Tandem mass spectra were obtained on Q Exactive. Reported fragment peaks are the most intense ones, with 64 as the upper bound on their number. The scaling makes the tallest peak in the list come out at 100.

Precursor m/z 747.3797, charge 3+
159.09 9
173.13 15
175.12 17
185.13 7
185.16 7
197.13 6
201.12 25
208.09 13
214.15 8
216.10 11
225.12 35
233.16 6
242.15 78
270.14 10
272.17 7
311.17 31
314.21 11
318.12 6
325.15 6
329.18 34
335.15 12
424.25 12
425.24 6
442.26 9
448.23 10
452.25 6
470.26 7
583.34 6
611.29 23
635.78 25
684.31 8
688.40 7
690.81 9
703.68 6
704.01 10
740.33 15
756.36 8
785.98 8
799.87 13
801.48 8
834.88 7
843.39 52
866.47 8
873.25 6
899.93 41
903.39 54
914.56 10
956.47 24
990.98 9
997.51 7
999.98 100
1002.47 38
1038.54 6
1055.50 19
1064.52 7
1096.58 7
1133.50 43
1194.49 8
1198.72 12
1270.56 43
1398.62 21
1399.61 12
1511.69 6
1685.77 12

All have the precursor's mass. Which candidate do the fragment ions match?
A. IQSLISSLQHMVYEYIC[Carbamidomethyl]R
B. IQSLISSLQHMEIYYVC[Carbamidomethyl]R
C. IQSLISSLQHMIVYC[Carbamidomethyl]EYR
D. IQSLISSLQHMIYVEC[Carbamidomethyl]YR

Candidate A, IQSLISSLQHMVYEYIC[Carbamidomethyl]R. A count of matched b and y ions gives 22 for A, 18 for B, 17 for C and 17 for D.

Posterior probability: 99%
What each peak is: 173.13: int. SL-CO, 175.12: y1, 201.12: int. SL, 214.15: a2, 216.10: int. QS, 225.12: b2-NH3, 242.15: b2, 311.17: b3-H2O, 314.21: int. SLI, 318.12: y2-NH3, 329.18: b3, 335.15: y2, 424.25: b4-H2O, 442.26: b4, 448.23: y3, 611.29: y4, 635.78: y9²⁺, 690.81: y10-H2O²⁺, 740.33: y5, 756.36: y11²⁺, 799.87: y12²⁺, 843.39: y13²⁺, 899.93: y14²⁺, 903.39: y6, 956.47: y15²⁺, 990.98: y16-H2O²⁺, 999.98: y16²⁺, 1002.47: y7, 1055.50: y17-NH3²⁺, 1133.50: y8, 1270.56: y9, 1398.62: y10, 1399.61: y10+i, 1511.69: y11, 1685.77: y13